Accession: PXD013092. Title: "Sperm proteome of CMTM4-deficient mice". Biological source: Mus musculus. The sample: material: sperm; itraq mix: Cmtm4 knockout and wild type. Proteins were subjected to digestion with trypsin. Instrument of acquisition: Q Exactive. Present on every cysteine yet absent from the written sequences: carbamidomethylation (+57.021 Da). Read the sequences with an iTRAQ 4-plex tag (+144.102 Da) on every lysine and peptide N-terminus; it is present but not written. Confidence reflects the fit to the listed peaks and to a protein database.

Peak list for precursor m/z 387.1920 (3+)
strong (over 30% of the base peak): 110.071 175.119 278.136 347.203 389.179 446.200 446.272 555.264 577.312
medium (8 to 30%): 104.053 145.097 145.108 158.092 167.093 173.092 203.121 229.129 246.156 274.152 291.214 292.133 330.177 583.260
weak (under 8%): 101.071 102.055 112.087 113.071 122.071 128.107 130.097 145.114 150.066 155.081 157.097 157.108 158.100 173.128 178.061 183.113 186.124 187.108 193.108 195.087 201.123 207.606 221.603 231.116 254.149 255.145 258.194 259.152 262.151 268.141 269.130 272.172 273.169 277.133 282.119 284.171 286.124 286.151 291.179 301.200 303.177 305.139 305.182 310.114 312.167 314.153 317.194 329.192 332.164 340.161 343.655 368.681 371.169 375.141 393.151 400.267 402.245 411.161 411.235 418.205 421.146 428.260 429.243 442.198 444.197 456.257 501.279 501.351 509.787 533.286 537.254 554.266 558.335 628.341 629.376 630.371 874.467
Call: EDGHMVTAR
Assignment confidence: secure
Chemical formula: C44[13C]3H78N15[15N]O16S
Backbone bonds with an ion: 8 of 8
Order not shown by the fragments: none
Labelled peaks: imm E 102.055 | imm M 104.053 | imm H 110.071 | imm R-NH3 112.087 | internal TA-CO 145.097 | cleaved tag 145.108 | internal TA-H2O 155.081 | y1-H2O 157.108 | y1-NH3 158.092 | internal GH-CO 167.093 | internal TA 173.092 | internal VT-CO 173.128 | y1 175.119 | internal VT-H2O 183.113 | internal GH 195.087 | internal VT 201.123 | internal MV-CO 203.121 | y2-NH3 229.129 | internal MV 231.116 | y2 246.156 | b1 274.152 | b4^2+ 292.133 | internal DGH 310.114 | internal MVT-H2O 314.153 | y3-H2O 329.192 | y3-NH3 330.177 | internal MVT 332.164 | y3 347.203 | b2-H2O 371.169 | b2 389.179 | a3 418.205 | y4-H2O 428.260 | y4-NH3 429.243 | b3 446.200 | y4 446.272 | a4 555.264 | y5 577.312 | b4 583.260